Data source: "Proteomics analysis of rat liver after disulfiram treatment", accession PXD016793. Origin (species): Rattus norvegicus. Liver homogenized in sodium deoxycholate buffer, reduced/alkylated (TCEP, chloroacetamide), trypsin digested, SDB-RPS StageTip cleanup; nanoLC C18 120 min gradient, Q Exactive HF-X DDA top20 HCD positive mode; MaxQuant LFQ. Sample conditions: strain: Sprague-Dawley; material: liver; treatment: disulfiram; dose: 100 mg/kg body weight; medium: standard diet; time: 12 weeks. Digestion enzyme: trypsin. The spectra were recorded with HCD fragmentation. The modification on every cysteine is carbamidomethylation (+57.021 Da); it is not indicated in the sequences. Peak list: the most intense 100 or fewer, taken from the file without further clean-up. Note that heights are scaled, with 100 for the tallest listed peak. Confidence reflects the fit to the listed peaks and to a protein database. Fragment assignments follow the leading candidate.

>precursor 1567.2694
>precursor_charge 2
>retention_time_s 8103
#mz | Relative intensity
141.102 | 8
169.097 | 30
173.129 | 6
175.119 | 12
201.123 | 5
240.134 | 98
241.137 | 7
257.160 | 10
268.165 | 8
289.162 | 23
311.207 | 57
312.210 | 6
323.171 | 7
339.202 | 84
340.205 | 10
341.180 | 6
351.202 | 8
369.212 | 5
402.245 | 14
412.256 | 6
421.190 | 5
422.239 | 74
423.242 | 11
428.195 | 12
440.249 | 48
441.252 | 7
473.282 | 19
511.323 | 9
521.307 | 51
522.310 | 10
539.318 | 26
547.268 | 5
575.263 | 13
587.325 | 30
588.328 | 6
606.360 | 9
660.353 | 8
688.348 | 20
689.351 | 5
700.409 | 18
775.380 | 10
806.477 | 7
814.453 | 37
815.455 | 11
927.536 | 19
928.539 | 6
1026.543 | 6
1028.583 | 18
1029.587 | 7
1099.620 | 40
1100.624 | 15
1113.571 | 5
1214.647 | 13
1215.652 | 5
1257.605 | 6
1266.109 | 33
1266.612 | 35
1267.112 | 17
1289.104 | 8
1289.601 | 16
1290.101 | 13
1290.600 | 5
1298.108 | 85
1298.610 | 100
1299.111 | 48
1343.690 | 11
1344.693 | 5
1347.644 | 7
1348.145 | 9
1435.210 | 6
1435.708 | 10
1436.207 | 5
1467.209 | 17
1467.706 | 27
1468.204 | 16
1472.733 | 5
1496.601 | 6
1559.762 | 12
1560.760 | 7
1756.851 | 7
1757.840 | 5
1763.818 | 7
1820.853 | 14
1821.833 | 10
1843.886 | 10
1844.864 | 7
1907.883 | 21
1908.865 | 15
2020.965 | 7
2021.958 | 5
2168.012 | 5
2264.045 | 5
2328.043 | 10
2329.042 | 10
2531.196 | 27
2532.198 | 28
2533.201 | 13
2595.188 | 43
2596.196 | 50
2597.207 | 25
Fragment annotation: 175.119 y1 +R; 289.162 y2 +N; 402.245 y3 +I; 473.282 y4 +A; 587.325 y5 +N; 700.409 y6 +L; 814.453 y7 +N; 927.536 y8 +L; 1028.583 y9 +T; 1099.620 y10 +A; 1214.647 y11 +D; 1343.690 y12 +E; 1472.733 y13 +E; 1559.762 y14 +S; 1763.818 y16 +GM(ox); 1820.853 y17 +G; 1907.883 y18 +S; 2020.965 y19 +L; 2168.012 y20 +F; 2328.043 y21 +C; 1298.108 y24++ +PGI; 1347.644 y25++ +V; 1467.209 y28++ +PAA; 201.123 b2 +TV; 369.212 b4 +PA; 440.249 b5 +A; 539.318 b6 +V; 806.477 b9 +PGI; 1113.571 b11 +CF; 1756.851 y17-CH4SO; 1843.886 y18-CH4SO; 2264.045 y21-CH4SO; 1266.109 y24-CH4SO++; 1289.104 y24-H2O++; 1289.601 y24-NH3++; 1435.210 y28-CH4SO++; 351.202 b4-H2O; 422.239 b5-H2O; 521.307 b6-H2O; 173.129 a2; 412.256 a5; 511.323 a6; 141.102 internal PA-CO; 169.097 internal PA; 240.134 internal PAA; 268.165 internal VPA; 339.202 internal VPAA; 421.190 internal ICF; 428.195 internal PGIC; 575.263 internal PGICF; 688.348 internal PGICFL; 241.137 internal PAA M+1; 340.205 internal VPAA M+1; 423.242 b5-H2O M+1; 441.252 b5 M+1; 522.310 b6-H2O M+1; 588.328 y5 M+1; 689.351 internal PGICFL M+1; 815.455 y7 M+1; 928.539 y8 M+1; 1029.587 y9 M+1; 1100.624 y10 M+1; 1215.652 y11 M+1; 1266.612 y24-CH4SO++ M+1; 1267.112 y24-CH4SO++ M+2; 1290.101 y24-NH3++ M+1; 1290.600 y24-NH3++ M+2; 1298.610 y24++ M+1; 1299.111 y24++ M+2; 1344.693 y12 M+1; 1348.145 y25++ M+1; 1435.708 y28-CH4SO++ M+1; 1436.207 y28-CH4SO++ M+2; 1467.706 y28++ M+1; 1468.204 y28++ M+2; 1560.760 y14 M+1; 1757.840 y17-CH4SO M+1; 2021.958 y19 M+1; 2329.042 y21 M+1
Leading candidate: TVPAAVPGICFLSGGM(ox)SEEDATLNLNAINR
Probability correct: 99%
Share of listed intensity explained: 81% | Backbone bonds with an ion: 24 of 29 | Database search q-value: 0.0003 | Protein: Fructose-bisphosphate aldolase (Aldob, F7FHU2) | Location: 291-320 | Neutral mass: 3132.524 Da